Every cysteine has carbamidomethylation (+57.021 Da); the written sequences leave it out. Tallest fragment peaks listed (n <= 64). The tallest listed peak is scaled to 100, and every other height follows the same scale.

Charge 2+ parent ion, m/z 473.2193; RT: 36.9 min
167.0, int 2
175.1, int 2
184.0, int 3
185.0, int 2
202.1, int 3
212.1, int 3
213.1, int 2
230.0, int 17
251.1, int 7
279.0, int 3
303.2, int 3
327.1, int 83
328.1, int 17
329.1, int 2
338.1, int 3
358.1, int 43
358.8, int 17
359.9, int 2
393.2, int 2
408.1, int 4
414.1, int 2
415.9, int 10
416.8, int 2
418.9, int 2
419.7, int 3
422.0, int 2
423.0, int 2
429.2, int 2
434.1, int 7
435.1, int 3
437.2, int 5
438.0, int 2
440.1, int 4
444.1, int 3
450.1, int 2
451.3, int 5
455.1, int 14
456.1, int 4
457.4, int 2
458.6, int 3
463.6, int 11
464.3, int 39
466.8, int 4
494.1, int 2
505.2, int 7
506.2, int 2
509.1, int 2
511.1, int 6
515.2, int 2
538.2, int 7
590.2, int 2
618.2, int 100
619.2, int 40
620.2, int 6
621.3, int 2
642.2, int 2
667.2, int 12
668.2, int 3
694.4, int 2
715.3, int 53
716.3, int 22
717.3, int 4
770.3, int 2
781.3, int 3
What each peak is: 175.1 (y1 +R), 338.1 (y2 +Y), 437.2 (y3 +V), 538.2 (y4 +T), 667.2 (y5 +E), 415.9 (y6 2+ +Y), 279.0 (b2 +DY), 408.1 (b3 +E), 509.1 (b4 +T), 590.2 (b5-H2O), 251.1 (a2), 464.3 (precursor-H2O 2+), 668.2 (y5 isotope)
Potential peptides:
1. DYETVYR (0.90)
Modifications: none | Elemental formula: C42H60N10O15 | Theoretical neutral mass: 944.4240 Da | Cleavages seen: 6 of 6 | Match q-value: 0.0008 | Taxon: Escherichia coli

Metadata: Taxonomy: Escherichia coli. Experimental condition: method: C18 nanoLC, Orbitrap Fusion Lumos, positive mode, DDA CID. The digest was prepared with trypsin. The fragments were produced by CID. Fragment masses are of low resolution, good to about 0.5 m/z.